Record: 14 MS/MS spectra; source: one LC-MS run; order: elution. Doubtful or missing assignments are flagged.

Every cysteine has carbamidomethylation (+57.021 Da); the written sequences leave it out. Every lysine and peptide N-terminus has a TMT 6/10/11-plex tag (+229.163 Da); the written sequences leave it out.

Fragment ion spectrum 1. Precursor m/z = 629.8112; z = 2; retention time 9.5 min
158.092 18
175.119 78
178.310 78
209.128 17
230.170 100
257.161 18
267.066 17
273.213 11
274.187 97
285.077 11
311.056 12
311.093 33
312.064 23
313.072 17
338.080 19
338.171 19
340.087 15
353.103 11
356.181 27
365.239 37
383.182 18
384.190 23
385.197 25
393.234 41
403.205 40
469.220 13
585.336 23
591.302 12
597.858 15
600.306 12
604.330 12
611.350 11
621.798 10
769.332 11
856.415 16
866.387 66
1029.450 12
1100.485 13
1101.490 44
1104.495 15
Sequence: YPNHDNNR (very high)
Mods: only the fixed ones
Order taken from the database: H4-D5
Assignments: {"230.170": "tag ion", "175.119": "y1", "866.387": "y7", "393.234": "b1", "403.205": "y3", "365.239": "a1", "385.197": "y3-H2O", "158.092": "y1-NH3", "856.415": "b5", "604.330": "b3", "769.332": "y6"}

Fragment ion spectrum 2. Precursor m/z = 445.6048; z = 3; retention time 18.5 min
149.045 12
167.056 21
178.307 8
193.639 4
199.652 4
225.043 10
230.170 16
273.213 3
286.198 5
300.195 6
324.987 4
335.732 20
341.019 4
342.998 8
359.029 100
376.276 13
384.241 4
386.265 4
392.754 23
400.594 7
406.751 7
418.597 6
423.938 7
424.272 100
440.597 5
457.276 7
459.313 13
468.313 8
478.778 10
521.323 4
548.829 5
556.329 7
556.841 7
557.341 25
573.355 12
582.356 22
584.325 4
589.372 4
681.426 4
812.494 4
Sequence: RVNVNM[Oxidation]K (high)
Mods: oxidation on M6
Order taken from the database: V2-N3, V4-N5
Assignments: {"424.272": "precursor-CH4SO+++", "582.356": "b3-NH3", "230.170": "tag ion", "459.313": "y2-CH4SO", "376.276": "y1", "573.355": "y3-CH4SO", "468.313": "b2-NH3", "406.751": "b5++", "300.195": "b3++", "681.426": "b4-NH3", "193.639": "b1++", "812.494": "b5"}

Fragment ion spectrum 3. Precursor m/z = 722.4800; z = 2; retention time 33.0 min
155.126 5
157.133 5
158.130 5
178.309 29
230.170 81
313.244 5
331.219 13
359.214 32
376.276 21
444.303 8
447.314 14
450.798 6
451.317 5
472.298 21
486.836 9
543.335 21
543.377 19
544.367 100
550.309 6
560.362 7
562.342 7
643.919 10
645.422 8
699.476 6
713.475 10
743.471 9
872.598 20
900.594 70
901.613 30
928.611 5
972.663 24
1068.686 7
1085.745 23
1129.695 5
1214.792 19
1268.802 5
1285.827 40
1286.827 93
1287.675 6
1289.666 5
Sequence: EIAKPAK (very high)
Mods: only the fixed ones
Order taken from the database: none
Assignments: {"544.367": "y3", "230.170": "tag ion", "900.594": "b4", "359.214": "b1", "972.663": "y5", "1085.745": "y6", "376.276": "y1", "543.335": "b3", "472.298": "b2", "872.598": "a4", "543.377": "y6++", "447.314": "y2", "331.219": "a1", "713.475": "precursor-H2O++", "486.836": "y5++", "444.303": "a2", "1068.686": "b6", "450.798": "b4++", "451.317": "y4++"}

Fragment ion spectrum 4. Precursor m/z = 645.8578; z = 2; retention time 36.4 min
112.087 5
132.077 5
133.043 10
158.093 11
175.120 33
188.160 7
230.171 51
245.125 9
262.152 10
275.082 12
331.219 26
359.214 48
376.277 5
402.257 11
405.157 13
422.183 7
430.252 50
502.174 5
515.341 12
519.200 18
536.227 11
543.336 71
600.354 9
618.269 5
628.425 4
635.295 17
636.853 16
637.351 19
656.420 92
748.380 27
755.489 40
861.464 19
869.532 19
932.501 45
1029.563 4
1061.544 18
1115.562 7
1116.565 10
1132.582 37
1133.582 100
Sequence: EAILVNCSR (very high)
Mods: only the fixed ones
Order taken from the database: none
Assignments: {"656.420": "b4", "543.336": "b3", "230.171": "tag ion", "430.252": "b2", "359.214": "b1", "932.501": "y8", "755.489": "b5", "175.120": "y1", "748.380": "y6", "331.219": "a1", "861.464": "y7", "869.532": "b6", "637.351": "precursor-NH3++", "519.200": "y4-NH3", "635.295": "y5", "636.853": "precursor-H2O++", "405.157": "y3-NH3", "515.341": "a3", "275.082": "int(NC)", "402.257": "a2", "158.093": "y1-NH3", "536.227": "y4", "262.152": "y2", "133.043": "immonium C(cam)", "245.125": "y2-NH3", "422.183": "y3", "112.087": "immonium R-NH3", "618.269": "y5-NH3", "1029.563": "b7", "628.425": "a4"}

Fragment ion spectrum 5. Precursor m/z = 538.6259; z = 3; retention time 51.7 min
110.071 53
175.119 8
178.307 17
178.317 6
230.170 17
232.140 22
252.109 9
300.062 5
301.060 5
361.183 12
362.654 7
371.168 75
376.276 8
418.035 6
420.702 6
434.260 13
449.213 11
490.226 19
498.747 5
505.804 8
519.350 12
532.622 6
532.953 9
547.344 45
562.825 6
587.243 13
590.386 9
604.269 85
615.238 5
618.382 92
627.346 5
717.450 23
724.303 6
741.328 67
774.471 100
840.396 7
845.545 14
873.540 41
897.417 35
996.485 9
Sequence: FGLAVGVHNEEGR (very high)
Mods: only the fixed ones
Order taken from the database: F1-G2
Assignments: {"774.471": "b6", "618.382": "b4", "604.269": "y5", "371.168": "y6++", "741.328": "y6", "110.071": "immonium H", "547.344": "b3", "873.540": "b7", "897.417": "y8", "717.450": "b5", "232.140": "y2", "490.226": "y4", "230.170": "tag ion", "845.545": "a7", "434.260": "b2", "587.243": "y5-NH3", "519.350": "a3", "361.183": "y3", "449.213": "y8++", "532.953": "precursor-NH3+++", "996.485": "y9", "252.109": "int(HN)", "590.386": "a4", "175.119": "y1", "505.804": "b8++", "840.396": "y7", "362.654": "y6-NH3++", "724.303": "y6-NH3", "562.825": "b9++", "420.702": "y7++", "532.622": "precursor-H2O+++", "627.346": "b10++", "498.747": "y9++"}

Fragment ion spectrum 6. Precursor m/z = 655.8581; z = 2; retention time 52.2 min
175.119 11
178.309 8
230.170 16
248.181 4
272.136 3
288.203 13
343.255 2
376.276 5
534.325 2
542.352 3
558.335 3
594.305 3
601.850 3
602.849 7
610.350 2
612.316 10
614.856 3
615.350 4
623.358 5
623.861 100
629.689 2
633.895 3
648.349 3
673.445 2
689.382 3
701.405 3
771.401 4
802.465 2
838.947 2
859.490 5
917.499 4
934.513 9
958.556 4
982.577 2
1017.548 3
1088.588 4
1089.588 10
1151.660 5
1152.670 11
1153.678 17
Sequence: M[Oxidation]GAFTLGVNR (high)
Mods: oxidation on M1
Order taken from the database: G2-T5, L6-N9
Assignments: {"623.861": "precursor-CH4SO++", "230.170": "tag ion", "175.119": "y1", "934.513": "y9", "859.490": "y8-H2O", "917.499": "y9-NH3", "958.556": "b8-CH4SO", "689.382": "b5-CH4SO", "272.136": "y2-NH3", "558.335": "y5", "802.465": "b6-CH4SO"}

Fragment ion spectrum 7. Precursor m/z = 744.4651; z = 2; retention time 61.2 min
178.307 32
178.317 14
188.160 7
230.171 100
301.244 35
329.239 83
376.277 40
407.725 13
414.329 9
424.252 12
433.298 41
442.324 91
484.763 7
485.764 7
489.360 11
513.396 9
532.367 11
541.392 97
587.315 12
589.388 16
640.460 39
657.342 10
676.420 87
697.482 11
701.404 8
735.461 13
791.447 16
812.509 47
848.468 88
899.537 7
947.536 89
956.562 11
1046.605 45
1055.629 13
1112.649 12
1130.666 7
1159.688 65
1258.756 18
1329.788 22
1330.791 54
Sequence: VLVVGDSGVGK (very high)
Mods: only the fixed ones
Order taken from the database: none
Assignments: {"230.171": "tag ion", "541.392": "b3", "442.324": "b2", "947.536": "y8", "848.468": "y7", "676.420": "y5", "329.239": "b1", "1159.688": "y10", "812.509": "b6", "1046.605": "y9", "433.298": "y2", "376.277": "y1", "640.460": "b4", "301.244": "a1", "589.388": "y4", "791.447": "y6", "735.461": "precursor-H2O++", "1055.629": "b9", "1112.649": "b10", "697.482": "b5", "956.562": "b8", "532.367": "y3", "414.329": "a2", "513.396": "a3", "899.537": "b7"}

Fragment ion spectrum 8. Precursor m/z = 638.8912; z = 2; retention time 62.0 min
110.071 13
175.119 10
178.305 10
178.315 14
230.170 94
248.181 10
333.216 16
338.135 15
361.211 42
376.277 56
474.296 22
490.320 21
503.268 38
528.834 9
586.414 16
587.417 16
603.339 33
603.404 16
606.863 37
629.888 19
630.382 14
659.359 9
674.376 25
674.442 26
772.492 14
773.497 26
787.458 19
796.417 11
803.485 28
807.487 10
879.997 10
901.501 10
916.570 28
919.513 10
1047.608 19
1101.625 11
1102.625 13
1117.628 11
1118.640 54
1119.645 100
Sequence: MIEALNK (very high)
Mods: only the fixed ones
Order taken from the database: none
Assignments: {"230.170": "tag ion", "376.277": "y1", "361.211": "b1", "603.339": "b3", "803.485": "y5", "916.570": "y6", "674.442": "y4", "674.376": "b4", "474.296": "b2", "490.320": "y2", "787.458": "b5", "629.888": "precursor-H2O++", "603.404": "y3", "333.216": "a1", "630.382": "precursor-NH3++", "901.501": "b6"}

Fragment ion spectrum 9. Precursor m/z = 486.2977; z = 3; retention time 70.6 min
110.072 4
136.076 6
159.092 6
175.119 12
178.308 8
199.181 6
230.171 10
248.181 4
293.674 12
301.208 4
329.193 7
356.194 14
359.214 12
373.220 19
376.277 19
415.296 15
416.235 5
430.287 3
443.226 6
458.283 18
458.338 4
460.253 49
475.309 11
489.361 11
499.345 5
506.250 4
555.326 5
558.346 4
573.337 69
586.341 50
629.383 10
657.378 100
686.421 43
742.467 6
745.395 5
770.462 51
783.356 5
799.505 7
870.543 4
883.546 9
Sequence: EVQALILSPTR via the M+1 peak (high)
Mods: only the fixed ones
Order taken from the database: P9-T10
Assignments: {"657.378": "b4", "573.337": "y5", "770.462": "b5", "586.341": "b3", "460.253": "y4", "686.421": "y6", "373.220": "y3", "458.283": "b2", "356.194": "y3-NH3", "359.214": "b1", "175.119": "y1", "230.171": "tag ion", "629.383": "a4", "883.546": "b6", "799.505": "y7", "742.467": "a5", "443.226": "y4-NH3", "555.326": "y5-H2O", "558.346": "a3", "870.543": "y8", "430.287": "a2"}

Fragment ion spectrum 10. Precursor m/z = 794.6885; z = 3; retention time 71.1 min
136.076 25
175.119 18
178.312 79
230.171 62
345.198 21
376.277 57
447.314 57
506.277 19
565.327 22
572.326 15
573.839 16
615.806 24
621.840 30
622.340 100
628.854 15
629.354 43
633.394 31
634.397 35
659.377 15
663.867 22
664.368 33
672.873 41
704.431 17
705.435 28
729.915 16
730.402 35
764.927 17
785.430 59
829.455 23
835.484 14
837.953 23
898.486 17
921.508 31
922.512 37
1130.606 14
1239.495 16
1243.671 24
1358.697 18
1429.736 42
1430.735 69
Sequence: GIGDGTVSYGM[Oxidation]DDGDDIYMR (low) or GIGDGTVSYGMDDGDDIYM[Oxidation]R (very low)
Positional isomers that this scan does not fully resolve.
Assignments (best match): {"230.171": "tag ion", "629.354": "b5", "730.402": "b6", "136.076": "immonium Y", "829.455": "b7", "175.119": "y1", "898.486": "b8-H2O", "1239.495": "y11-CH4SO", "572.326": "b4"}

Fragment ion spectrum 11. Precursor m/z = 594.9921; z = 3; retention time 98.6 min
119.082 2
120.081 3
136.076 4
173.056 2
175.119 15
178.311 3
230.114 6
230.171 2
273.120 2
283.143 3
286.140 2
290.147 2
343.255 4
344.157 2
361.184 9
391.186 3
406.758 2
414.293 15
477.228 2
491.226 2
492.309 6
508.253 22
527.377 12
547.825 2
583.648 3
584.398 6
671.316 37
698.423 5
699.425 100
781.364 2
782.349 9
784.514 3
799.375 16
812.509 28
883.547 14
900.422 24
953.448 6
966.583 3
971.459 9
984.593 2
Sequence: LAIGDLATQYFADR (very high)
Mods: only the fixed ones
Source protein: T-complex protein 1 subunit eta (CCT7, Q9SF16)
Order taken from the database: none
Assignments: {"699.425": "b5", "671.316": "y5", "812.509": "b6", "900.422": "y7", "508.253": "y4", "799.375": "y6", "175.119": "y1", "414.293": "b2", "883.547": "b7", "527.377": "b3", "361.184": "y3", "782.349": "y6-NH3", "971.459": "y8", "230.114": "int(TQ)", "953.448": "y8-H2O", "584.398": "b4", "343.255": "b1", "136.076": "immonium Y", "966.583": "b8-H2O", "391.186": "y6-H2O++", "120.081": "immonium F", "784.514": "a6", "290.147": "y2", "230.171": "tag ion", "781.364": "y6-H2O", "344.157": "y3-NH3", "173.056": "int(GD)", "984.593": "b8", "477.228": "y8-H2O++", "273.120": "y2-NH3", "491.226": "y4-NH3", "286.140": "int(IGD)"}

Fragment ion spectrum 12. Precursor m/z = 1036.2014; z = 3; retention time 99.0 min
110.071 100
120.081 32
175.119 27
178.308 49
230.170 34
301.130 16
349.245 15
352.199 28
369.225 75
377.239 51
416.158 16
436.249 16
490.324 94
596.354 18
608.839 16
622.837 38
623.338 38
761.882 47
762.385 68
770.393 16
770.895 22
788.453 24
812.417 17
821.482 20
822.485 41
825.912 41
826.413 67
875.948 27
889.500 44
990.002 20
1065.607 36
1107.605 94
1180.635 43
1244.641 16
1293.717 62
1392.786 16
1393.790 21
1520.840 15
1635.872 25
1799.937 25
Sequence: FIPSNTFAHYDQVLDTTAM[Oxidation]LGAVPPR (high)
Mods: oxidation on M19
Order taken from the database: P3-N5, F7-A8, Y10-D11, V13-L20, G21-V23
Assignments: {"110.071": "immonium H", "490.324": "b2", "1107.605": "b8", "369.225": "y3", "762.385": "b11++ iso1", "826.413": "b12++ iso1", "1293.717": "y13-CH4SO", "377.239": "b1", "761.882": "b11++", "889.500": "b6", "1180.635": "y12-CH4SO", "825.912": "b12++", "623.338": "b9++ iso1", "622.837": "b9++", "1065.607": "y11-CH4SO", "230.170": "tag ion", "120.081": "immonium F", "352.199": "y3-NH3", "175.119": "y1", "1635.872": "y16-CH4SO", "788.453": "b5", "1393.790": "y14-CH4SO iso1", "596.354": "y6", "1392.786": "y14-CH4SO", "301.130": "int(HY)", "416.158": "int(HYD)", "349.245": "a1", "1520.840": "y15-CH4SO"}

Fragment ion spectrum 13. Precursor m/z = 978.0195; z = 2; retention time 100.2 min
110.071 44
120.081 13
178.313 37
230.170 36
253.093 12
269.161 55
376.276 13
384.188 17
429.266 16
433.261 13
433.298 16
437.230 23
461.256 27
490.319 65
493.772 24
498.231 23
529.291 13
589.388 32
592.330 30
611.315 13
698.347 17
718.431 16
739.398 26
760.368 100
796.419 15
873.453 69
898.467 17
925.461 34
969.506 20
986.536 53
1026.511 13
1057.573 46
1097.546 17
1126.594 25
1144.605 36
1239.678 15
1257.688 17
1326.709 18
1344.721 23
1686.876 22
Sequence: SGSPSDLLASLSINDHL (very high)
Mods: only the fixed ones
Order taken from the database: S1-S3, P4-D6, H16-L17
Assignments: {"760.368": "b6", "873.453": "b7", "269.161": "y2", "986.536": "b8", "1057.573": "b9", "110.071": "immonium H", "230.170": "tag ion", "1144.605": "b10", "461.256": "b3", "1126.594": "b10-H2O", "498.231": "y4", "1344.721": "b12", "1686.876": "b15", "969.506": "y9", "1326.709": "b12-H2O", "698.347": "y6", "384.188": "y3", "898.467": "y8", "1257.688": "b11", "1239.678": "b11-H2O", "611.315": "y5", "433.261": "a3", "253.093": "int(DH)"}

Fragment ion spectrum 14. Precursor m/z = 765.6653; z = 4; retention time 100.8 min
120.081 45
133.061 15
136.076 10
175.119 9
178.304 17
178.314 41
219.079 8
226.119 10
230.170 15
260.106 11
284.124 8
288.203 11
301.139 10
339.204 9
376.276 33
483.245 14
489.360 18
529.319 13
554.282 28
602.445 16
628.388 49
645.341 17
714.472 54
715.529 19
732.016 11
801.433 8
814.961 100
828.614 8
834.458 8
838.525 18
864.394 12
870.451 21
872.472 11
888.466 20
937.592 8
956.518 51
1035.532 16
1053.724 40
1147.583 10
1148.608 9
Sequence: VDNSVGSFLPADPSTLNLLGRPYELR (high)
Mods: only the fixed ones
Order taken from the database: V1-S4, V5-G6, P10-A11, P13-E24
Assignments: {"814.961": "y14++", "956.518": "y17++", "120.081": "immonium F", "870.451": "b7-H2O", "888.466": "b7", "645.341": "b4", "1035.532": "b8", "230.170": "tag ion", "872.472": "y15++", "288.203": "y2", "136.076": "immonium Y", "175.119": "y1", "1148.608": "b9", "284.124": "int(PAD)", "801.433": "b6"}

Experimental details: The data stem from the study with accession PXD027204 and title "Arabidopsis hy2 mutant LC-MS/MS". Sample: Arabidopsis thaliana. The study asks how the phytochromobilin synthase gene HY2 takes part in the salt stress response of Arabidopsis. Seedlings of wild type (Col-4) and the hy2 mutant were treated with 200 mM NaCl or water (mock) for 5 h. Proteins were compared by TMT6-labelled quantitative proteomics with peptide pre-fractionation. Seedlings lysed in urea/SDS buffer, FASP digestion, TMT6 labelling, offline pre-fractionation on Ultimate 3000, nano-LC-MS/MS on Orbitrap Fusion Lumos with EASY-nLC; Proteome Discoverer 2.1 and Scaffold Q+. Recorded for this sample: strain: Col-4; material: seedlings; genotype: wild type; medium: half-strength Murashige and Skoog, 1% sucrose, agar; fraction: 5. Proteolysis: trypsin. Acquisition: HCD on Orbitrap Fusion Lumos.